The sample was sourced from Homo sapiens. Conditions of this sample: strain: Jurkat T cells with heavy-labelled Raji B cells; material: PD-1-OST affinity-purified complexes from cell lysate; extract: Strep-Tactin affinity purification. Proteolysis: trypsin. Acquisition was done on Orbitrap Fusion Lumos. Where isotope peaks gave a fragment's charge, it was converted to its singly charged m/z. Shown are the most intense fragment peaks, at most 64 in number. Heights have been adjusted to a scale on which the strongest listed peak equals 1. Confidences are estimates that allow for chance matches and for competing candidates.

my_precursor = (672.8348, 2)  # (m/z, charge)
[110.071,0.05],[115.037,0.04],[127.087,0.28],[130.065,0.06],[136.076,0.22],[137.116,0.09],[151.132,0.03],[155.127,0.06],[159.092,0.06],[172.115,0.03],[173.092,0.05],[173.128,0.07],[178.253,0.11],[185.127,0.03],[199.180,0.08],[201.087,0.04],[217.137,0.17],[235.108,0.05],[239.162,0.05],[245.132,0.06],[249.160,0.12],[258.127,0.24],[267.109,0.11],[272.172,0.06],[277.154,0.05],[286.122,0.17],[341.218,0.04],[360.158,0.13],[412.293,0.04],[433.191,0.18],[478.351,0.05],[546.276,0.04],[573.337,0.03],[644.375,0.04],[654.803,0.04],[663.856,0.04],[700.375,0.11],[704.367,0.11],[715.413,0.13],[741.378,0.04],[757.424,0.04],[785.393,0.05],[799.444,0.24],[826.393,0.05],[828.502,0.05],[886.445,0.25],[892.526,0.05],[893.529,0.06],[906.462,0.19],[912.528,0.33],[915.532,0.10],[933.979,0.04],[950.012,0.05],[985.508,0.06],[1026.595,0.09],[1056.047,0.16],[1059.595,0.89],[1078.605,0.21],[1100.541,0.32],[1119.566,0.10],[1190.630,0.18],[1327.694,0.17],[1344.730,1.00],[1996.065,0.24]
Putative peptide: MLDVTMLQEEK[Label:13C(6)15N(2)], 0.85; alternatively something else, 0.15
Modifications: a heavy SILAC label on K11 | Calculated monoisotopic mass: 1343.6556 Da | Bonds covered: 5 of 10 | From protein: Son of sevenless homolog 1 (SOS1, Q07889) | Organism: Homo sapiens | Stretches of unproven order: M1-L2, M6-E10
Assigned peaks:
[110.071,0.05] [unassigned],[115.037,0.04] [unassigned],[127.087,0.28] [unassigned],[130.065,0.06] [unassigned],[136.076,0.22] [unassigned],[137.116,0.09] [y(1)-H2O],[151.132,0.03] [unassigned],[155.127,0.06] [y(1)],[159.092,0.06] [unassigned],[172.115,0.03] [unassigned],[173.092,0.05] [unassigned],[173.128,0.07] [unassigned],[178.253,0.11] [unassigned],[185.127,0.03] [unassigned],[199.180,0.08] [unassigned],[201.087,0.04] [unassigned],[217.137,0.17] [a(2)],[235.108,0.05] [unassigned],[239.162,0.05] [unassigned],[245.132,0.06] [b(2)],[249.160,0.12] [unassigned],[258.127,0.24] [unassigned],[267.109,0.11] [unassigned],[272.172,0.06] [unassigned],[277.154,0.05] [unassigned],[286.122,0.17] [unassigned],[341.218,0.04] [unassigned],[360.158,0.13] [b(3)],[412.293,0.04] [unassigned],[433.191,0.18] [unassigned],[478.351,0.05] [unassigned],[546.276,0.04] [unassigned],[573.337,0.03] [unassigned],[644.375,0.04] [unassigned],[654.803,0.04] [unassigned],[663.856,0.04] [unassigned],[700.375,0.11] [unassigned],[704.367,0.11] [unassigned],[715.413,0.13] [unassigned],[741.378,0.04] [unassigned],[757.424,0.04] [unassigned],[785.393,0.05] [y(6)],[799.444,0.24] [unassigned],[826.393,0.05] [unassigned],[828.502,0.05] [unassigned],[886.445,0.25] [y(7)],[892.526,0.05] [unassigned],[893.529,0.06] [unassigned],[906.462,0.19] [unassigned],[912.528,0.33] [unassigned],[915.532,0.10] [unassigned],[933.979,0.04] [unassigned],[950.012,0.05] [unassigned],[985.508,0.06] [y(8)],[1026.595,0.09] [unassigned],[1056.047,0.16] [unassigned],[1059.595,0.89] [unassigned],[1078.605,0.21] [unassigned],[1100.541,0.32] [y(9)],[1119.566,0.10] [unassigned],[1190.630,0.18] [unassigned],[1327.694,0.17] [unassigned],[1344.730,1.00] [unassigned],[1996.065,0.24] [unassigned]